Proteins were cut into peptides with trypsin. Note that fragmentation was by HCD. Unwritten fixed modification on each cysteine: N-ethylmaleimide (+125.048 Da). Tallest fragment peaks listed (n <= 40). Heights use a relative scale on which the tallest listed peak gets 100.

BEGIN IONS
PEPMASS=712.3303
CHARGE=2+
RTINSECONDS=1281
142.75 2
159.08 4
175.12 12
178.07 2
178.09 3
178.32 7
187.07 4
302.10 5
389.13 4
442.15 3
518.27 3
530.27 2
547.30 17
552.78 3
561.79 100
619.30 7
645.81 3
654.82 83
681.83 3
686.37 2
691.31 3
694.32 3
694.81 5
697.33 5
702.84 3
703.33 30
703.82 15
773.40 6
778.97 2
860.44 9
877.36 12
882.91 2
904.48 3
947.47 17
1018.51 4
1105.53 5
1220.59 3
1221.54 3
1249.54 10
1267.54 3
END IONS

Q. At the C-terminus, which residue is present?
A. R = arginine.

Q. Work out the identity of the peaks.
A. 175.12 [y1 +R], 547.30 [y4 +PFQ], 518.27 [y9++], 561.79 [y10++ +S], 619.30 [y11++ +D], 654.82 [y12++ +A], 187.07 [b2 +DA], 302.10 [b3 +D], 389.13 [b4 +S], 877.36 [b9], 1249.54 [b12 +PFQ], 530.27 [y4-NH3], 686.37 [y5-NH3], 773.40 [y6-NH3], 860.44 [y7-NH3], 947.47 [y8-NH3], 1018.51 [y9-NH3], 1105.53 [y10-NH3], 552.78 [y10-H2O++], 645.81 [y12-H2O++], 442.15 [b5-H2O], 159.08 [a2], 1221.54 [a12], 703.33 [precursor-H2O++], 703.82 [precursor-NH3++]

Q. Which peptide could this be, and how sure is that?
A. DADSASSSRPFQR
Confidence: 99%

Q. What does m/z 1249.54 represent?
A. mz=1249.54; ion=b12; description=the first 12 residues (DADSASSSRPFQ), charge 1+

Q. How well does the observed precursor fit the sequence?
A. We calculate m/z 712.3317, so the error is -1.9 ppm.

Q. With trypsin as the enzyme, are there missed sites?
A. Zero.

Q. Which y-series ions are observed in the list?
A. y1, y4, y9, y10, y11 and y12.